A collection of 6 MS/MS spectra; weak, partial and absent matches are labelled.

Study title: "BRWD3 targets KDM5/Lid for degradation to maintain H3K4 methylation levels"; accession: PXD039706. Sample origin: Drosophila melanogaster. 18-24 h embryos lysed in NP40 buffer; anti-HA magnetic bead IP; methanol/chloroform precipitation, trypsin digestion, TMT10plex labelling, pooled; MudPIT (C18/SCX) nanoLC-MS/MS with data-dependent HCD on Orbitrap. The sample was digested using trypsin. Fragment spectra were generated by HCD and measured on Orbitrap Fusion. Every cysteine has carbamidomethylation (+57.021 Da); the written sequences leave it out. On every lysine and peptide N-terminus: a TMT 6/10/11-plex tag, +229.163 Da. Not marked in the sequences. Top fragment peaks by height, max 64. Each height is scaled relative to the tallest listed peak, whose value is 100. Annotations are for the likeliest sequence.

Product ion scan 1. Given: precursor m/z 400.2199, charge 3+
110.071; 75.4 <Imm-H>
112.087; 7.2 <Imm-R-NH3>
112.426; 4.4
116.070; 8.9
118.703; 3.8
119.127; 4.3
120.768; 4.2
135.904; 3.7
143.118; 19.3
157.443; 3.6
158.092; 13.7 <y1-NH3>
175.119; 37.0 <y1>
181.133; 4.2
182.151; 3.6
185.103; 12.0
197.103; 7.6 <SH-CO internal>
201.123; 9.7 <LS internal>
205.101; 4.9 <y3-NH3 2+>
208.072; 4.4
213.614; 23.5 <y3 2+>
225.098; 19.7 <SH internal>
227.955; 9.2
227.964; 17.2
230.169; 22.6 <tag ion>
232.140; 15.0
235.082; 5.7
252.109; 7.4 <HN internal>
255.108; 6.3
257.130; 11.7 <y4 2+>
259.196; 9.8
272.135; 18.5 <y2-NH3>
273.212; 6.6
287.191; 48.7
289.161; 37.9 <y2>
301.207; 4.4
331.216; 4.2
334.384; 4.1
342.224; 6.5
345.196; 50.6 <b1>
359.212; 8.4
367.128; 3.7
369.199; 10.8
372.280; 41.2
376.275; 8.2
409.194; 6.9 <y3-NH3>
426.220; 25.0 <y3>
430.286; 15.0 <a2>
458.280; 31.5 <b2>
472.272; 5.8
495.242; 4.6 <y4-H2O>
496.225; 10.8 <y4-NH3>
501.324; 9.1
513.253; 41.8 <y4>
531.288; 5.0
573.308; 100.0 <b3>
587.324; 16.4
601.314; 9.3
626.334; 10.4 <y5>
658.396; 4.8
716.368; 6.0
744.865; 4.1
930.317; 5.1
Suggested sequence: DLDLSHNR
How sure: 0.90
Next best: n/a
Formula: C47[13C]4H84N15[15N]O17
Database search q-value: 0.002
Neutral mass: 1197.638 Da

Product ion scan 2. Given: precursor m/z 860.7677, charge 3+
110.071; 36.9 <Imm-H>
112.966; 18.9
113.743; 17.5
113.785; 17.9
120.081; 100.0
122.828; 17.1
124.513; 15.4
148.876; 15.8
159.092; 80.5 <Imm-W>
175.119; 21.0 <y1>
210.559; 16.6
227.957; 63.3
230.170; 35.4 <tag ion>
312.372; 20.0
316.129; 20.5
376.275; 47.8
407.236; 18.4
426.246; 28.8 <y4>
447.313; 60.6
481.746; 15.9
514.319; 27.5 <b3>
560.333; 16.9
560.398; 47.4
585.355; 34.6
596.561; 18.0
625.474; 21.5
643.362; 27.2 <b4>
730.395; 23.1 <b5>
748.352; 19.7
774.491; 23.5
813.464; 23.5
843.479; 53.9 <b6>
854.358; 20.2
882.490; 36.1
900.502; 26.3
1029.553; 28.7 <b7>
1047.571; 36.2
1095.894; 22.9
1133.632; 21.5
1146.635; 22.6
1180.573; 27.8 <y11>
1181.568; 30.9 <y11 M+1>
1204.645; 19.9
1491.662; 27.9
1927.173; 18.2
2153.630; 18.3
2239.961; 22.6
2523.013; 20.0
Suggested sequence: GNLESLWEELSSELNSHGPPR
How sure: 0.90
Next best: n/a
Formula: C109[13C]4H175N30[15N]O38
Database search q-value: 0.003
Neutral mass: 2579.281 Da

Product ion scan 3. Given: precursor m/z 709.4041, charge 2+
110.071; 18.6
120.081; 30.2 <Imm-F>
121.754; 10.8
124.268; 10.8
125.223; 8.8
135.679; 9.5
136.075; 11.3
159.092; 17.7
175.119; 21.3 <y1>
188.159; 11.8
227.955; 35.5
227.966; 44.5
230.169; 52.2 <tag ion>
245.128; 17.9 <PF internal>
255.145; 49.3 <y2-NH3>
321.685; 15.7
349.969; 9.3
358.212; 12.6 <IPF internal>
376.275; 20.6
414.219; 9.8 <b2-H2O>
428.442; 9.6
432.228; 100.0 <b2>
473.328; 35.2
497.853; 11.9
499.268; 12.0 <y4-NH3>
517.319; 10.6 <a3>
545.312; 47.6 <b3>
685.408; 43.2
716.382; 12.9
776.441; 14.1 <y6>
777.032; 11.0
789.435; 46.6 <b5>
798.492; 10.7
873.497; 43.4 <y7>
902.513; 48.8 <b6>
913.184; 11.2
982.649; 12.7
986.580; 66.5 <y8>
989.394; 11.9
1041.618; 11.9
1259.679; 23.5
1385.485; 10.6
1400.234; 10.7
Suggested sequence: SDIPFLPFPR
How sure: 0.90
Next best: n/a
Formula: C66[13C]4H105N14[15N]O16
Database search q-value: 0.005
Neutral mass: 1416.794 Da

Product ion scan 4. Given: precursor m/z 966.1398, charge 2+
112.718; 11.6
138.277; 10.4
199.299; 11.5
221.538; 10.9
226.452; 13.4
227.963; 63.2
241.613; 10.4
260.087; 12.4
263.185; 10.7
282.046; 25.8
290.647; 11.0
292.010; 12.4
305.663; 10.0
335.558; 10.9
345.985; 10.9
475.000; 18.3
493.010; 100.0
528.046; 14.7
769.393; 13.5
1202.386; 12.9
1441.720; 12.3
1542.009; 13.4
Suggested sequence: no reliable match
Neutral mass: 1930.265 Da

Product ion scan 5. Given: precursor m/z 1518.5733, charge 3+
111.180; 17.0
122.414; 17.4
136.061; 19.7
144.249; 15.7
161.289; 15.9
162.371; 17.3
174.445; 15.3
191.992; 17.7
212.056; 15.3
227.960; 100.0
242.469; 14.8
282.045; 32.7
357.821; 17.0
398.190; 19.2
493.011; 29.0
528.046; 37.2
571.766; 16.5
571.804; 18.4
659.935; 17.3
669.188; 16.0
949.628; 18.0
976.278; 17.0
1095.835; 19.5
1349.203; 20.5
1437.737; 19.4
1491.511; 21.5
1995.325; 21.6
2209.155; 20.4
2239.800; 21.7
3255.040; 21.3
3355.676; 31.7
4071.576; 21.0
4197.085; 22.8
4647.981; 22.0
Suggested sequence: no peptide assigned
Neutral mass: 4552.698 Da

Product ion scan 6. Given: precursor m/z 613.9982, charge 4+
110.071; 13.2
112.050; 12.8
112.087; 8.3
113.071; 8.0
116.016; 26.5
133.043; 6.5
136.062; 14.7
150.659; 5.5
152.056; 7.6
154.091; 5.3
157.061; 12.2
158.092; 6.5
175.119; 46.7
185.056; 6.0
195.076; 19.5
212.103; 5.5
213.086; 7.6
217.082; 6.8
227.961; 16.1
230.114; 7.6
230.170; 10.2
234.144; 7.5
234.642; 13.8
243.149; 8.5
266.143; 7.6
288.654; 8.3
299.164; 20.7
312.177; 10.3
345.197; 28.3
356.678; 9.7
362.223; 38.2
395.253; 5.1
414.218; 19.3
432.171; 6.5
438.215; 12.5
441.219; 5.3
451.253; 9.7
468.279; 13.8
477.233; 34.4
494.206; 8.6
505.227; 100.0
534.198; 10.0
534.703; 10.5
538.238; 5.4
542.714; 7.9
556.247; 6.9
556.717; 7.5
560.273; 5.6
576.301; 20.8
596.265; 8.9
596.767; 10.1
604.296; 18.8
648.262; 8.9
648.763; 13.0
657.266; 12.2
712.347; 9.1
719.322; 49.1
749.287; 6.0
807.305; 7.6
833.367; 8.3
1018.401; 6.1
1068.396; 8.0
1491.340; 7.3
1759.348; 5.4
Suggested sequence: unassigned
Neutral mass: 2451.964 Da